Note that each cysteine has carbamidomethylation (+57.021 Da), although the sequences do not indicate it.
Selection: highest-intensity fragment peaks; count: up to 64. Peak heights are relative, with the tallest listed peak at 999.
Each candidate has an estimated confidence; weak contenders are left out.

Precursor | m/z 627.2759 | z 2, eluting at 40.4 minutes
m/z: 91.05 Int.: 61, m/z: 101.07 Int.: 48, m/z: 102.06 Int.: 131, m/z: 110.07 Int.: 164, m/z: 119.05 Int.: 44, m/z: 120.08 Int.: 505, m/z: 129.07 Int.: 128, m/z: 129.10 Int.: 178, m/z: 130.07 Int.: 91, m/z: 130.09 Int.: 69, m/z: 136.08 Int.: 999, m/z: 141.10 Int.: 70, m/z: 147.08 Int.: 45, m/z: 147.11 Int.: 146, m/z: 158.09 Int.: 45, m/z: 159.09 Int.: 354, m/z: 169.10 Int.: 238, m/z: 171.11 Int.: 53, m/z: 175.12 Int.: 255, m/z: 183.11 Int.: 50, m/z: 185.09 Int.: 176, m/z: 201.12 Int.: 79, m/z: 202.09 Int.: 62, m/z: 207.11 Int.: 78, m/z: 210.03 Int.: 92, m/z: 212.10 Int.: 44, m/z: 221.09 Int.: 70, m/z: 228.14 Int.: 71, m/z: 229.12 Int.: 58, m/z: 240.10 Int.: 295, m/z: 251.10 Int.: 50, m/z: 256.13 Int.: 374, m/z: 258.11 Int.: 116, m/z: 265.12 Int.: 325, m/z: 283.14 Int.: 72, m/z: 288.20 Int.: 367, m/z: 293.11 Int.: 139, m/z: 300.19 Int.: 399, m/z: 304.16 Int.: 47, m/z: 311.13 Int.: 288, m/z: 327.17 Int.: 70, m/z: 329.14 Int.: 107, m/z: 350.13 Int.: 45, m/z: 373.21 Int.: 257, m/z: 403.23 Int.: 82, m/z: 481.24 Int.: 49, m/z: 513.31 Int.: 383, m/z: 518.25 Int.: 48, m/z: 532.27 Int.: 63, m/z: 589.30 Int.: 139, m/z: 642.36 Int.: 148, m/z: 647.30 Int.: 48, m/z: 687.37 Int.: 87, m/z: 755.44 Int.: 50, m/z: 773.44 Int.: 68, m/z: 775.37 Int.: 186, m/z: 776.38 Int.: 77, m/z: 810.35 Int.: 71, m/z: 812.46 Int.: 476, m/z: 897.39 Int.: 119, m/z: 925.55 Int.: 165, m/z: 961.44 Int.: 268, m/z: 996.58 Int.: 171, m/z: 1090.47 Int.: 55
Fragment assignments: 175.12 y1, 288.20 y2, 403.23 y3, 518.25 y4, 589.30 y5, 775.37 y6, 961.44 y8, 1090.47 y9, 293.11 b2, 350.13 b3, 158.09 y1-NH3, 265.12 a2, 102.06 E immonium, 136.08 Y immonium, 159.09 W immonium
Peptide: YEGEWADDLR
P(correct): 99%
Formula: C55H76N14O20; Calculated mass: 1252.5360 Da; Precursor mass error: +1.0 ppm; Matched intensity: 34%; Bonds covered: 9 of 9; Species: Ovis aries; Residues whose order the peaks leave open: none
Probably mixed in: EQALGLEPALGR (2+), giving 258.11 b2, 329.14 b3, 513.31 y5, 642.36 y6, 755.44 y7, 812.46 y8, 925.55 y9, 996.58 y10

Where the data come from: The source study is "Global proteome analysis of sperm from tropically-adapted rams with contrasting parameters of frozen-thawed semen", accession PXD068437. The sample was taken from Ovis aries. The sample: strain: hair sheep. Proteins were cut into peptides with trypsin. Spectra were acquired on Q Exactive Plus.